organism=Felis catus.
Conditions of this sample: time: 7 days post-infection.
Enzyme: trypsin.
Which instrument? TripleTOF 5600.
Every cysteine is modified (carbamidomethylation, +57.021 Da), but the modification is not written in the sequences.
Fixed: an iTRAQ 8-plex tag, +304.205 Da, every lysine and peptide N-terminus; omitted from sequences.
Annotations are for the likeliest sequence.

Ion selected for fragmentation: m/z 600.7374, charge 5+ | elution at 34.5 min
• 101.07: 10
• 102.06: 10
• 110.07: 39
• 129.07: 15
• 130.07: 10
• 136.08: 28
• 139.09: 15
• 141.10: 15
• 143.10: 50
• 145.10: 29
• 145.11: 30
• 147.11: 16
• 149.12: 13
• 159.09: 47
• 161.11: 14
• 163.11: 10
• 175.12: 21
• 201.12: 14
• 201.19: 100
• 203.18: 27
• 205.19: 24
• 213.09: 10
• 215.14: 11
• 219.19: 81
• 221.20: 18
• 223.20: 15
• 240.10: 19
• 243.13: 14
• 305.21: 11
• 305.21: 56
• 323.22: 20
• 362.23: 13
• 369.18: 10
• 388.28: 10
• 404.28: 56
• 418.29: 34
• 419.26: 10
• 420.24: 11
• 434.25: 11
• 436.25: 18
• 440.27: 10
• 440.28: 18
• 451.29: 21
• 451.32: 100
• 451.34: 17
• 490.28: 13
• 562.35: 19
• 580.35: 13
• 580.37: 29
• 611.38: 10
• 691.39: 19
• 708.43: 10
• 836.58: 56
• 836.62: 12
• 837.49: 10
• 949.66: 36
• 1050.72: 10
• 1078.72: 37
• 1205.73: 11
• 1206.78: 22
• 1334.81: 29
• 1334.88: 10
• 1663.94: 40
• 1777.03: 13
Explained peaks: y1 451.32, y2 580.37, b1 404.28, b2 836.58, b3 949.66, b4 1078.72, b5 1206.78, b6 1334.81, b9 1663.94, b10 1777.03, y2-H2O 562.35, y3-NH3 691.39, b7-H2O²⁺ 708.43, whole tag 305.21
Proposed sequence: VKLEQQVDDLEGSLEQEK (confidence 99%)
Elemental formula: C109[13C]21H219N32[15N]3O44 | Calculated mass: 2998.6591 Da | Mass error: -2.8 ppm | Share of listed intensity explained: 34% | Cleavages seen: 10 of 17 | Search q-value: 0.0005 | Neutral mass: 2998.651 Da